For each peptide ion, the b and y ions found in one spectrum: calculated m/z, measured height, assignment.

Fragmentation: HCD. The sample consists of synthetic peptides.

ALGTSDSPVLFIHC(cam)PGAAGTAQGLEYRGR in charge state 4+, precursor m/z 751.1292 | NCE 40
130.085 33 y3+++
175.119 146 y1+
185.128 494 b2+
232.140 125 y2+
242.150 168 b3+
276.156 74 y4++
284.156 148 y7+++
340.677 16 y5++
343.198 34 b4+
388.242 19 y3+
425.730 36 y7++
489.759 18 y8++
501.927 20 y15+++
525.278 39 y9++
551.305 140 y4+
575.802 25 y10++
600.957 34 y17+++
604.313 70 y11++
639.831 80 y12++
675.350 71 y13++
680.347 24 y5+
703.860 105 y14++
725.369 36 y20+++
752.387 999 y15++
790.743 37 y22+++
793.432 17 y6+
832.402 433 y16++
850.453 49 y7+
900.932 421 y17++
957.474 200 y18++
978.512 37 y8+
1031.008 215 y19++
1087.550 130 y20++
1088.562 115 b11+
1137.084 27 y21++
1185.610 103 y22++
1207.618 31 y11+
1229.126 26 y23++
1278.655 22 y12+
1349.692 44 y13+
1503.766 105 y15+

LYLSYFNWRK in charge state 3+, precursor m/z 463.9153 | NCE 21
147.113 5 y1+
245.150 1 y3++
277.155 125 b2+
302.172 2 y4++
303.214 3 y2+
375.706 8 y5++
390.239 7 b3+
457.238 48 y6++
477.271 2 b4+
489.293 8 y3+
500.754 188 y7++
557.296 999 y8++
603.336 20 y4+
622.317 2 b9++
638.827 359 y9++
640.334 1 b5+
750.405 21 y5+
913.468 14 y6+
1000.500 20 y7+
1113.584 1 y8+

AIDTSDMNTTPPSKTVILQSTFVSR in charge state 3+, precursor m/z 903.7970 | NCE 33
175.119 236 y1+
262.151 126 y2+
300.155 70 b3+
361.219 72 y3+
508.288 134 y4+
609.336 132 y5+
696.367 474 y6+
781.949 172 y14++
824.426 704 y7+
937.510 999 y8+
1050.594 897 y9+
1149.663 360 y10+
1250.710 684 y11+
1378.805 85 y12+
1465.837 98 y13+
1562.890 739 y14+

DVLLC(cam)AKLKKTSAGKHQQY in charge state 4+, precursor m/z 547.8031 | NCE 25
182.081 52 y1+
215.103 153 b2+
310.140 4 y2+
328.187 35 b3+
441.271 5 b4+
510.249 7 y9++
529.970 12 y14+++
574.296 11 y10++
575.257 8 y4+
583.314 109 y15+++
585.357 6 b10++
621.009 279 y16+++
658.703 999 y17+++
669.710 26 b18+++
694.886 6 y12++
794.452 10 y14++
874.467 19 y15++

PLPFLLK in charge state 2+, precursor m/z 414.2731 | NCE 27
147.113 54 y1+
211.144 259 b2+
260.197 47 y2+
309.205 105 y5++
373.281 53 y3+
455.265 15 b4+
520.349 28 y4+
568.349 26 b5+
617.402 999 y5+
681.433 7 b6+
730.486 90 y6+

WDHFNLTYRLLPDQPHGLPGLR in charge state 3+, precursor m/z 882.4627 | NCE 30
175.119 232 y1+
375.224 201 y7++
423.751 181 y8++
439.172 509 b3+
442.277 226 y4+
593.820 322 y11++
612.383 374 y6+
617.294 197 b9++
673.836 383 b10++
730.378 378 b11++
836.418 156 b13++
846.494 510 y8+
866.486 199 y15++
917.010 365 y16++
973.552 287 y17++
974.553 585 y9+
1030.574 999 y18++
1104.108 978 y19++
1186.633 585 y11+

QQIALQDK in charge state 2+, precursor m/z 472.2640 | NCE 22
147.113 55 y1+
257.124 143 b2+
262.140 149 y2+
287.663 3 y5++
344.205 147 y6++
370.208 37 b3+
390.198 449 y3+
408.235 5 y7++
441.246 9 b4+
503.282 539 y4+
554.330 16 b5+
574.320 999 y5+
687.404 600 y6+
797.415 15 b7+
815.462 29 y7+

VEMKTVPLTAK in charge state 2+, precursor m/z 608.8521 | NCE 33
147.113 369 y1+
218.150 241 y2+
229.118 684 b2+
319.198 191 y3+
429.276 129 y8++
488.254 37 b4+
494.797 255 y9++
529.334 999 y5+
559.318 139 y10++
628.403 240 y6+
688.370 108 b6+
729.451 803 y7+
857.545 336 y8+
898.507 34 b8+
988.586 298 y9+

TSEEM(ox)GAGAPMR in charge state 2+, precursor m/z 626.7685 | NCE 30
175.119 104 y1+
189.087 284 b2+
306.159 22 y2+
318.130 102 b3+
403.212 828 y3+
403.686 110 y8++
447.172 145 b4+
468.207 55 y9++
474.249 167 y4+
531.271 888 y5+
532.729 51 y10++
576.245 42 y11++
594.208 56 b5+
602.308 271 y6+
659.329 999 y7+
722.266 20 b7+
779.288 12 b8+
806.365 493 y8+
850.325 58 b9+
935.407 323 y9+
1064.450 272 y10+
1151.482 42 y11+

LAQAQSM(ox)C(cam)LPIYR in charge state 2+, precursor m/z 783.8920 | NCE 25
175.119 131 y1+
185.128 84 b2+
313.187 316 b3+
338.182 202 y2+
384.224 194 b4+
451.266 42 y3+
512.283 140 b5+
528.254 20 y8++
548.319 999 y4+
592.284 58 y9++
599.315 49 b6+
627.802 85 y10++
661.403 100 y5+
691.831 364 y11++
727.350 111 y12++
746.350 34 b7+
821.434 183 y6+
906.381 56 b8+
968.469 176 y7+
1019.465 216 b9+
1055.501 629 y8+
1116.518 18 b10+
1183.560 388 y9+
1229.602 60 b11+
1254.597 410 y10+
1382.656 32 y11+
1392.665 33 b12+

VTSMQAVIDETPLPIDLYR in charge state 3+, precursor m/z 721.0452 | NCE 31
175.119 156 y1+
201.123 69 b2+
338.182 63 y2+
388.719 274 y6++
451.266 92 y3+
566.293 89 y4+
618.292 84 b6+
679.377 58 y5+
717.360 129 b7+
776.430 999 y6+
889.514 101 y7+
986.567 689 y8+

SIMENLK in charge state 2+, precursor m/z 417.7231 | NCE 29
147.113 98 y1+
201.123 176 b2+
260.197 78 y2+
317.665 21 y5++
374.240 137 y3+
503.282 157 y4+
634.323 999 y5+
747.407 23 y6+